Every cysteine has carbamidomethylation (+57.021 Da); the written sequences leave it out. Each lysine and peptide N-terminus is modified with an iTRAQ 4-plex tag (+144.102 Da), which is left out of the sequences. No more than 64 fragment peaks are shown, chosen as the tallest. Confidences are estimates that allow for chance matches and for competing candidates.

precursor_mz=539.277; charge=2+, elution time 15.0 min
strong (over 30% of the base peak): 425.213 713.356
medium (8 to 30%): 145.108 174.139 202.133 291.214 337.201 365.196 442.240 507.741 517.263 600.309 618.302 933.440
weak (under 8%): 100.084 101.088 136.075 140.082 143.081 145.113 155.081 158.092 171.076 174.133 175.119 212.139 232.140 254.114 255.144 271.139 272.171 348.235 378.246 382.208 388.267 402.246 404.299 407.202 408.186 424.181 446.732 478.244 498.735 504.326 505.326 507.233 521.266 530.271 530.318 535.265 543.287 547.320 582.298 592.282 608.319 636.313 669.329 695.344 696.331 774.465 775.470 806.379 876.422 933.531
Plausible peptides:
1. GYP[Oxidation]GTP[Oxidation]GPR, 0.75
Annotation: 175.12: y1 | 272.17: y2 | 442.24: y4 | 543.29: y5 | 600.31: y6 | 713.36: y7 | 876.42: y8 | 202.13: b1 | 365.20: b2 | 478.24: b3 | 535.27: b4 | 636.31: b5 | 806.38: b7 | 158.09: y1-NH3 | 255.14: y2-NH3 | 425.21: y4-NH3 | 582.30: y6-H2O | 695.34: y7-H2O | 696.33: y7-NH3 | 618.30: b5-H2O | 337.20: a2 | 608.32: a5 | 530.27: precursor-H2O^2 | 143.08: P[Oxidation]G-CO internal | 155.08: GP internal | 171.08: P[Oxidation]G internal | 136.08: immonium Y | 145.11: tag ion

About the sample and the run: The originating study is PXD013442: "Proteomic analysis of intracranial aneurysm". Source organism: Homo sapiens. Sample conditions: material: brain vessel tissue; groups in itraq mix: control and three intracranial aneurysm subgroups (pooled). The digesting enzyme was trypsin. Acquired on LTQ Orbitrap with HCD.